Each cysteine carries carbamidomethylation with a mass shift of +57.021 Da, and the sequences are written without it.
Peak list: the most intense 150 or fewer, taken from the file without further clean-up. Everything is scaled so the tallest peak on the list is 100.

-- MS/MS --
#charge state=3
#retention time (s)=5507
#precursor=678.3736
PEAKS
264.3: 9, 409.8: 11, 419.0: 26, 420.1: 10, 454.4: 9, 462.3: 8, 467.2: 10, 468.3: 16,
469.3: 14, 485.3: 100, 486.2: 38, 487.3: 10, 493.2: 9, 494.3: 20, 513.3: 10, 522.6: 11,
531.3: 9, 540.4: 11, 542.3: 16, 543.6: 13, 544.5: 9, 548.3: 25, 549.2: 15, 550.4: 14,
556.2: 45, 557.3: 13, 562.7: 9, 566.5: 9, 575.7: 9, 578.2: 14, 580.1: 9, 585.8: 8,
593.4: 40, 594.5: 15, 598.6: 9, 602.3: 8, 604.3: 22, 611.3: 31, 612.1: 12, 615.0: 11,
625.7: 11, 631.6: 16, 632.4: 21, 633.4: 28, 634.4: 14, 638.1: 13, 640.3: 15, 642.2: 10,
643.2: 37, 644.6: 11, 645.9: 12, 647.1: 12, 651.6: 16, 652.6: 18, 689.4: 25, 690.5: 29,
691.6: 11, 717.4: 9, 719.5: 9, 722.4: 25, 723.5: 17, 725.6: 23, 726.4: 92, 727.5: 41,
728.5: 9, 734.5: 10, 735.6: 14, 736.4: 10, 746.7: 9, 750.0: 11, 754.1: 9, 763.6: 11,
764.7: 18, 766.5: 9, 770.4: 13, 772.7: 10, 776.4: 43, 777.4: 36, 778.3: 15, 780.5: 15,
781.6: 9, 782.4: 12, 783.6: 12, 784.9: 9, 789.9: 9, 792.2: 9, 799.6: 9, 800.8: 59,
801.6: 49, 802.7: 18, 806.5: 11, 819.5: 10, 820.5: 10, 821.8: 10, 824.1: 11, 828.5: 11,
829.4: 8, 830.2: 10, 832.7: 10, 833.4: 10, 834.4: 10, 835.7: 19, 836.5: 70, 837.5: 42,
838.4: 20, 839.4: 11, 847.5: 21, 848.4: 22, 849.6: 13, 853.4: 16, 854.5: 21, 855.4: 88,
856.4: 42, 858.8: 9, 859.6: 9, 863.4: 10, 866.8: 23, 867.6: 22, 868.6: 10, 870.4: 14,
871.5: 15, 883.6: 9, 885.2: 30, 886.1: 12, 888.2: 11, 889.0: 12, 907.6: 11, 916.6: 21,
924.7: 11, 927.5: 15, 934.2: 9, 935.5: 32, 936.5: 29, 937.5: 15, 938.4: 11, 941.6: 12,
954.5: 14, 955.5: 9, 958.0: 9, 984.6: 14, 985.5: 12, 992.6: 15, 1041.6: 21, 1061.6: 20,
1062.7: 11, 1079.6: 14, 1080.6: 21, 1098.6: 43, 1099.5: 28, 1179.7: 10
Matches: {"R(+10)ITIVENVGSVEGLAYHR(+10)": 0.99}
Modifications: a heavy SILAC label on R1 and a heavy SILAC label on R18; Chemical formula: C76[13C]12H145N19[15N]8O27; Calculated monoisotopic mass: 2032.0969 Da; Bonds covered: 12 of 17; From protein: Prolow-density lipoprotein receptor-related protein 1 (LRP1, Q07954); Organism: Homo sapiens
Fragment ions: 467.2 (y3-H2O); 468.3 (y3-NH3 or b8 2+); 485.3 (y3); 486.2 (y3 13C); 494.3 (b4); 540.4 (b10 2+); 556.2 (y4); 557.3 (y4 13C); 593.4 (b5); 594.5 (b5 13C); 722.4 (b6); 726.4 (y6); 727.5 (y6 13C); 770.4 (y14 2+); 819.5 (b7-NH3); 836.5 (b7); 837.5 (b7 13C); 855.4 (y7); 856.4 (y7 13C); 934.2 (y17 2+); 935.5 (b8); 954.5 (y8); 955.5 (y8 13C); 992.6 (b9); 1041.6 (y9); 1079.6 (b10); 1098.6 (y10); 1099.5 (y10 13C)

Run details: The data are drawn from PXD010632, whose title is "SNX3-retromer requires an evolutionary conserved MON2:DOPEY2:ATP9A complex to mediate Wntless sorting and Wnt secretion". Sample from Homo sapiens. The study identifies interaction partners of the retromer-associated sorting nexin SNX3 in human cells to understand how SNX3-retromer sorts the Wnt chaperone Wntless. GFP, GFP-SNX3 and GFP-SNX12 expressing RPE-1 cells were SILAC-labelled, immunoisolated with GFP traps, pooled and analysed together in one multiplexed LC-MS/MS dataset. Sample conditions: strain: RPE-1; material: cell lysate; extract: GFP nanotrap immunoprecipitation; silac channels: GFP (light), GFP-SNX3 (medium), GFP-SNX12 (heavy). Proteins were proteolysed with trypsin. Instrument used: LTQ Orbitrap Velos. Fragmentation used: CID. Low-resolution MS/MS; allow 0.5 m/z on fragment masses.